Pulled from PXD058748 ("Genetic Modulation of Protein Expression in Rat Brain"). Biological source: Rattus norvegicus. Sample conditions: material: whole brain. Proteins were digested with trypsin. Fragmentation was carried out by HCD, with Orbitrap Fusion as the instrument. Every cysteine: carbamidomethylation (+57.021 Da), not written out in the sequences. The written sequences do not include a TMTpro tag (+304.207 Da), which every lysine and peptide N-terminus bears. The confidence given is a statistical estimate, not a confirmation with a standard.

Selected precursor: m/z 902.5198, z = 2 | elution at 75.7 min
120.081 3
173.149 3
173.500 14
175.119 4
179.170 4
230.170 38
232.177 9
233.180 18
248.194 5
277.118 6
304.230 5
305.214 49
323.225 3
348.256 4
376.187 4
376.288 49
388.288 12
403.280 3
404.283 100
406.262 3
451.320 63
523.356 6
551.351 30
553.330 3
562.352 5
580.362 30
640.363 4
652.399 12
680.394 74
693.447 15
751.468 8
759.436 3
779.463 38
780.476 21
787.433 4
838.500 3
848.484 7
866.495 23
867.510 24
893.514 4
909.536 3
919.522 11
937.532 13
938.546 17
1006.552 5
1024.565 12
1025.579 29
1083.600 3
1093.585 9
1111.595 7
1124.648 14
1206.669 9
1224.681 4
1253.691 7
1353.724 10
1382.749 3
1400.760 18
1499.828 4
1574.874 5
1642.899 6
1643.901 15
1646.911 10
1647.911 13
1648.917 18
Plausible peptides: {"VFEVSASSLEK": 0.99}
Modified residues: only the fixed ones | Elemental formula: C69[13C]14H136N14[15N]4O25 | Precursor error: -1.4 ppm | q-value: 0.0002 | Observed mass: 1803.025 Da | Order not shown by the fragments: none
Explained peaks: 120.081 (immonium F), 277.118 (int(FE)), 305.214 (tag ion), 376.187 (int(FEV)), 376.288 (a1), 404.283 (b1), 451.320 (y1), 523.356 (a2), 551.351 (b2), 562.352 (y2-H2O), 580.362 (y2), 652.399 (a3), 680.394 (b3), 693.447 (y3), 751.468 (a4), 779.463 (b4), 780.476 (y4), 838.500 (a5), 848.484 (b5-H2O), 866.495 (b5), 867.510 (y5), 893.514 (p-H2O++), 909.536 (a6), 919.522 (b6-H2O), 937.532 (b6), 938.546 (y6), 1006.552 (b7-H2O), 1024.565 (b7), 1025.579 (y7), 1083.600 (a8), 1093.585 (b8-H2O), 1111.595 (b8), 1124.648 (y8), 1206.669 (b9-H2O), 1224.681 (b9), 1253.691 (y9), 1353.724 (b10), 1382.749 (y10-H2O), 1400.760 (y10)